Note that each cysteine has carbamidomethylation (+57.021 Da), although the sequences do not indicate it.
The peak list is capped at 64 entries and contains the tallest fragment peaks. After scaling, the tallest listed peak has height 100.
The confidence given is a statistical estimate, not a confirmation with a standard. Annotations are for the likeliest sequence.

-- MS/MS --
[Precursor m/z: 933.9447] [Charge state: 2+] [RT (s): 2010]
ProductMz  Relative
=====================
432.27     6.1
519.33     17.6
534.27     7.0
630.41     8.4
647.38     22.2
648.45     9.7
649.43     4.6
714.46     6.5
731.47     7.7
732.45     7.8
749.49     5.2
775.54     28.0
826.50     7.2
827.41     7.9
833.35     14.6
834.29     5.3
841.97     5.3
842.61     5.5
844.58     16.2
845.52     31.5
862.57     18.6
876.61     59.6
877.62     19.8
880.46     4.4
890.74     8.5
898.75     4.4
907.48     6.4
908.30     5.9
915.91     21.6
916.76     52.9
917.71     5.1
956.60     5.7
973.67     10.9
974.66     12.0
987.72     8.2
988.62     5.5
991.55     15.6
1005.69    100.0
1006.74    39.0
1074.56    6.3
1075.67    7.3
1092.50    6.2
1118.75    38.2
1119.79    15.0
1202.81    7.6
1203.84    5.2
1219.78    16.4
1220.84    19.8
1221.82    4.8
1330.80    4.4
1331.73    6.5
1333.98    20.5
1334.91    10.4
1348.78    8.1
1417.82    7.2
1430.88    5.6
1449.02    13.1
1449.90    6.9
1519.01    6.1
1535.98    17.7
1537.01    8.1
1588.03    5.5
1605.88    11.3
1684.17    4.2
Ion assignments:
432.27 → y4
519.33 → y5
534.27 → b5
630.41 → b6-H2O
647.38 → y6
648.45 → b6
649.43 → b6 iso1
731.47 → b7-H2O
732.45 → b7-NH3
749.49 → b7
775.54 → y7
841.97 → y15++
844.58 → b8-H2O
845.52 → b8-NH3
862.57 → b8
876.61 → y8
877.62 → y8 iso1
890.74 → y16++
973.67 → b9-H2O
974.66 → b9-NH3
987.72 → y9-H2O
991.55 → b9
1005.69 → y9
1006.74 → y9 iso1
1074.56 → b10-H2O
1075.67 → b10-NH3
1092.50 → b10
1118.75 → y10
1119.79 → y10 iso1
1219.78 → y11
1220.84 → b11
1221.82 → b11 iso1
1330.80 → b12-H2O
1331.73 → b12-NH3
1333.98 → y12
1334.91 → y12 iso1
1348.78 → b12
1417.82 → b13-H2O
1430.88 → y13-H2O
1449.02 → y13
1449.90 → y13 iso1
1535.98 → y14
1537.01 → y14 iso1
1605.88 → b15
First choice: SPFSDNTIETQQSGLSR (99%)
Mods: none
Elemental formula: C77H123N23O31
Share of listed intensity explained: 79%
Protein: Export membrane family protein (TS59_0520, A0AAE2EIW3)
Location: 83-99
Peptide ends: one end was not made by the enzyme

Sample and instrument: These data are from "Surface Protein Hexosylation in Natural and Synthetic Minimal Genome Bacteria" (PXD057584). Species listed for the study: Mycoplasmoides genitalium G37 and Mycoplasma mycoides subsp. capri str. GM12. Recorded for this sample: strain: JCVI-Syn3A; material: membrane-enriched cell fraction; genotype: synthetic minimal genome; medium: SP4 medium with 3 mg/mL maltose; time: stationary phase; extract: trypsin/Lys-C digest, C18 cleanup. Protease: trypsin. Instrument of acquisition: LTQ Orbitrap Velos Pro. Fragment tolerance: 0.5 m/z.